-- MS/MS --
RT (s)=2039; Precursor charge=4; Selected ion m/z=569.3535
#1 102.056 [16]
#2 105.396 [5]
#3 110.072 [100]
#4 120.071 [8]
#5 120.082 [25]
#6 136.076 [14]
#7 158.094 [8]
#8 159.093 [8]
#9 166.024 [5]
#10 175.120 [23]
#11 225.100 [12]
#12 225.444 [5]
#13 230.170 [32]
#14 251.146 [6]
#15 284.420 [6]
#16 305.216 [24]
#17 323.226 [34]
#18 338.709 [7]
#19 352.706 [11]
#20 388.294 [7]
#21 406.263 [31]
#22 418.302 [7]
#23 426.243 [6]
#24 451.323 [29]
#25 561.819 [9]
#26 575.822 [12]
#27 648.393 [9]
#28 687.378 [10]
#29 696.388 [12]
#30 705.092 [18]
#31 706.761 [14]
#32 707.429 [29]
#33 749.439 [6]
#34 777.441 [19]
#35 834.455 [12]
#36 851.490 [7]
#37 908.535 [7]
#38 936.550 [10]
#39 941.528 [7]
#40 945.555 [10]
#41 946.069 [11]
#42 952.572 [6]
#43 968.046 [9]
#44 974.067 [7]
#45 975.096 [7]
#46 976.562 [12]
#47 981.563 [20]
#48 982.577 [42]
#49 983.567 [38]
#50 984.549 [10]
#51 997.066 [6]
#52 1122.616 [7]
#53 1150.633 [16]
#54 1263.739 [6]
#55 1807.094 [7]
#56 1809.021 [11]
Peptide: (tmtpro)-RNEFLGELQK(tmtpro)K(tmtpro) - 0.98
Modified residues: a TMTpro tag on the N-terminus, a TMTpro tag on K10 and a TMTpro tag on K11 | Formula: C84[13C]21H175N21[15N]6O27 | Calculated monoisotopic mass: 2273.3677 Da | Error: +7.5 ppm | Intensity explained: 22% | Cleavages seen: 6 of 10
Ions assigned: 451.323: y1, 352.706: b3^2, 851.490: b4, 426.243: b4^2, 1150.633: b7, 575.822: b7^2, 1263.739: b8, 696.388: b9^2, 687.378: b3-17, 834.455: b4-17, 102.056: imm E, 120.082: imm F, 305.216: whole tag

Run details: Derived from Mus musculus. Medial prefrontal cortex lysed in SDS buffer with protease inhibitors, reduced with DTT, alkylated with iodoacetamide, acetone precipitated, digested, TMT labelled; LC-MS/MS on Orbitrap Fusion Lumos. Conditions of this sample: material: medial prefrontal cortex. The digestion used trypsin. Data were collected on Orbitrap Fusion Lumos.